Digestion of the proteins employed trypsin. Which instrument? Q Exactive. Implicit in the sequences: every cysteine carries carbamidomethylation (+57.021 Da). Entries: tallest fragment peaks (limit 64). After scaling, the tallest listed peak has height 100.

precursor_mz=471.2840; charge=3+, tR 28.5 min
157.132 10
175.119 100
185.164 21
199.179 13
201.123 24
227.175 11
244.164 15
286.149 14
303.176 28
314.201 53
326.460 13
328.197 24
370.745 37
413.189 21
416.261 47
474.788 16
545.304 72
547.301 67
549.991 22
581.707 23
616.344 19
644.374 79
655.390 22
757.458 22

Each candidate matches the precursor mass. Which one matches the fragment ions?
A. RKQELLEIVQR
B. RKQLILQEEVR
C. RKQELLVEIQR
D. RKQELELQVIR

C - RKQELLVEIQR. Series b and y, matched ions: 6 for A, 1 for B, 8 for C and 4 for D.

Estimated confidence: 99%
Marked peaks: y1 (175.119), y5 (644.374), y4 (545.304), y3 (416.261), y2 (303.176), b5²⁺ (328.197), y6 (757.458), b5 (655.390), y2-NH3 (286.149), internal-LL-CO (199.179), internal-LL (227.175)